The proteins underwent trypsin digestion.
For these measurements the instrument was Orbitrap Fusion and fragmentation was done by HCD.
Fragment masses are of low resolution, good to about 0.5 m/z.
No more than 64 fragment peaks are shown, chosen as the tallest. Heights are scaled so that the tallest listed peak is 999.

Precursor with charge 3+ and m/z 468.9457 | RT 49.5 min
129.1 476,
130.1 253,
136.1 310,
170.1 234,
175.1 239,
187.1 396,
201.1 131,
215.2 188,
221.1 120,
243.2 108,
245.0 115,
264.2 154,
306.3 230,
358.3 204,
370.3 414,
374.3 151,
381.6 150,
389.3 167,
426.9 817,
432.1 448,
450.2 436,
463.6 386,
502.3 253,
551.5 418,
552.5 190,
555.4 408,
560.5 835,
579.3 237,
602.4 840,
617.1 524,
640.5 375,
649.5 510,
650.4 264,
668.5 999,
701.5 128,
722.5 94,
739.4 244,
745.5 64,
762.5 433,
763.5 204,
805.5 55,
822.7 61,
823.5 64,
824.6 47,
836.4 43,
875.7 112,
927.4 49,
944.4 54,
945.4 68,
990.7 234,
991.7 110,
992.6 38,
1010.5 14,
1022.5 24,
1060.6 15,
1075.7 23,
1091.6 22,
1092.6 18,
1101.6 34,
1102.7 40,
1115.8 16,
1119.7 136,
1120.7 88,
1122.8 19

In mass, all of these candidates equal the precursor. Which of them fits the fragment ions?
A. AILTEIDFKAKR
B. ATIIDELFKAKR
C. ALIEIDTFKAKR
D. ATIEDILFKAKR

Answer: D, ATIEDILFKAKR.

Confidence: very high, 99%
Matched peaks: 175.1 [y1] | 374.3 [y3] | 649.5 [y5] | 762.5 [y6] | 381.6 [y6++] | 875.7 [y7] | 990.7 [y8] | 1119.7 [y9] | 560.5 [y9++] | 617.1 [y10++] | 1102.7 [b10] | 745.5 [y6-NH3] | 1101.6 [y9-H2O] | 502.3 [y4 or a5] | 650.4 [y5 13C] | 763.5 [y6 13C] | 991.7 [y8 13C] | 1120.7 [y9 13C]